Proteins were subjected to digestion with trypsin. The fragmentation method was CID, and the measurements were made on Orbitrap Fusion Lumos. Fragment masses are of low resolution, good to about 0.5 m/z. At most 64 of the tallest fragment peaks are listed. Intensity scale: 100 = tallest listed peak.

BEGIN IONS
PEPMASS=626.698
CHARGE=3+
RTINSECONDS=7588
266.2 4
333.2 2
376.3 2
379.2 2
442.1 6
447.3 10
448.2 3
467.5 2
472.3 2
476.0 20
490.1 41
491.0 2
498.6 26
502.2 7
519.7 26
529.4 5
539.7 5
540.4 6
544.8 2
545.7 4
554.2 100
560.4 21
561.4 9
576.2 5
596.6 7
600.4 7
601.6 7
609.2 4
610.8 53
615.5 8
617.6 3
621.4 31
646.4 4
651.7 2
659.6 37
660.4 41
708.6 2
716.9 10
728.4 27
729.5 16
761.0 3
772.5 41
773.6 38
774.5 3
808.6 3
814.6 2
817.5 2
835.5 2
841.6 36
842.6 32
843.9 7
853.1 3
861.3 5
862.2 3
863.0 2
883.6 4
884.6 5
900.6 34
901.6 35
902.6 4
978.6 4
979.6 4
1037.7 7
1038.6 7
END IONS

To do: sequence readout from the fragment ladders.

At charge 3+, a precursor m/z of 626.698 gives a neutral mass of 1877.072 Da.

Stepping through the y ions from the C-terminus, beginning from water plus a proton (19.018):
y(n) 333.2: +314.2 = possibly Q + W (order not shown)
y(n) 447.3: +114.1 = N
y(n) 560.4: +113.1 = L/I
y(n) 659.6: +99.2 = V
y(n) 772.5: +112.9 = L/I
y(n) 900.6: +128.1 = Q
y(n) 1037.7: +137.1 = H
How far from the last y ion to MH+? 840.4 = an unread stretch

Here is the b series, read from the N-terminus and starting from a proton (1.007):
b2 472.3: +471.3 = possibly E + L/I, or N + Q, after taking off the terminal +229.16 (order not shown)
b3 529.4: +57.1 = G
b4 600.4: +71.0 = A
b5 728.4: +128.0 = Q
b6 841.6: +113.2 = L/I
b7 978.6: +137.0 = H

Combined: [gap 471.3]GAQLHQLVLN[gap 314.2]. These steps give only the mass of each gap. Any L could be I.

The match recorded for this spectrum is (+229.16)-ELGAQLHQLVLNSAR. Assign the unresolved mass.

471.3 = (+229.16)-EL (calculated 471.290)
314.2 = SAR (calculated 314.170)
Its calculated mass is 1877.069 Da, and the precursor gives 1877.072.

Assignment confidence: 99%
Matched peaks: 333.2 -> y3; 447.3 -> y4; 560.4 -> y5; 659.6 -> y6; 772.5 -> y7; 900.6 -> y8; 1037.7 -> y9; 519.7 -> y9++; 472.3 -> b2; 529.4 -> b3; 600.4 -> b4; 728.4 -> b5; 841.6 -> b6; 978.6 -> b7; 490.1 -> b7++; 554.2 -> b8++; 610.8 -> b9++; 716.9 -> b11++; 883.6 -> y8-NH3; 448.2 -> y4 iso1; 561.4 -> y5 iso1; 729.5 -> b5 iso1